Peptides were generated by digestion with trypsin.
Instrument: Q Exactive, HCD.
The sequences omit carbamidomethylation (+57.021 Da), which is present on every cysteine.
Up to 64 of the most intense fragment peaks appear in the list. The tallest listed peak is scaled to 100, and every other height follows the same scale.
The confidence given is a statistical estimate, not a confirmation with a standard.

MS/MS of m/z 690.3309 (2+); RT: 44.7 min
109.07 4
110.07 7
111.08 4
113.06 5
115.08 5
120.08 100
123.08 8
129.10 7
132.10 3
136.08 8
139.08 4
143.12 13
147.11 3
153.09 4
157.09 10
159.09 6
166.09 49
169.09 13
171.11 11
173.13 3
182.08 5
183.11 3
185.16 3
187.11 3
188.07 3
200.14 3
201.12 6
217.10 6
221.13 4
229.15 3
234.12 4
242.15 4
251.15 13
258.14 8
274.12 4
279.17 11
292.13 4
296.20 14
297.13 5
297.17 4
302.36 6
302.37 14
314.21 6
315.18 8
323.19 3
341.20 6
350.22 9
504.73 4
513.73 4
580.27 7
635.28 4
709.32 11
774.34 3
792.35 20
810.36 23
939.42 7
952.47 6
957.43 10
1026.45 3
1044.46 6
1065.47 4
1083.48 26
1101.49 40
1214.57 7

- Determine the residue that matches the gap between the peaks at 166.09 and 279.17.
  Gap: 113.08 | Match: leucine or isoleucine (L/I) | Residue mass: 113.08

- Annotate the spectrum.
  166.09: y1
279.17: y2
251.15: b2
350.22: b3
580.27: b5
709.32: b6
810.36: b7
957.43: b8
1044.46: b9
1101.49: b10
1214.57: b11
792.35: b7-18
939.42: b8-18
1026.45: b9-18
513.73: b9-18(2+)
1083.48: b10-18
143.12: int(GL-28)
171.11: int(GL)
258.14: int(SGL)
274.12: int(FSG-18)
292.13: int(FSG)
110.07: H immonium
120.08: F immonium

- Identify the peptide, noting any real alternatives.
  LHVDDETFSGLF (0.99)

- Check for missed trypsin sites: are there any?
  Count: 0.